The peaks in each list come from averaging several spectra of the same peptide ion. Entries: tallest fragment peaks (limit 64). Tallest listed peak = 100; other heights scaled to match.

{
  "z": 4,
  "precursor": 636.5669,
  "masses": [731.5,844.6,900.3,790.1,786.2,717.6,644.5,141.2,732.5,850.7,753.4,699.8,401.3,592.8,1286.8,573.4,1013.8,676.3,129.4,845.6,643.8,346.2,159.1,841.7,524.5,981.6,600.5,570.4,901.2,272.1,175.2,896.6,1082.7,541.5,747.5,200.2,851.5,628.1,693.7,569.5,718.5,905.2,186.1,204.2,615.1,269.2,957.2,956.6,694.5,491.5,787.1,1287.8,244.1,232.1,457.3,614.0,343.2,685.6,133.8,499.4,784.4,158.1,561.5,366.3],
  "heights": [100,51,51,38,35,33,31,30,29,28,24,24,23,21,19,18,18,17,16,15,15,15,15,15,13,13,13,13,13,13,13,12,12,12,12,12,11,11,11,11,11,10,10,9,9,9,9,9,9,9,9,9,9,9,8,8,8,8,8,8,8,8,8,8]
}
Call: GTQC[Carbamidomethyl]ANIVEHFGFTHLSAGDLLR (confident)
Formula: C111H171N33O34S
Intensity explained: 58%
Cleavages seen: 14 of 22
Explained peaks: 141.2 b2-H2O+; 158.1 y1-NH3+; 159.1 b2+; 175.2 y1+; 269.2 b3-H2O+; 366.3 y7++; 401.3 y3+; 491.5 y9++; 499.4 y4-NH3+; 573.4 y5+; 643.8 y12++; 644.5 y6+; 717.6 y13++; 731.5 y7+; 732.5 y7+ iso1; 786.2 y14++; 841.7 b15-H2O++ or y15-H2O++; 844.6 y8+; 845.6 y8+ iso1; 850.7 y15++ or b15++; 900.3 y16++; 956.6 y17++ or b9-NH3+; 981.6 y9+; 1013.8 y18++; 1082.7 y10+; 1286.8 y12+; 1287.8 y12+ iso1

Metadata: Source organism: Zea mays. Fragmentation type: HCD. MS2 resolution: low (0.5 m/z tolerance).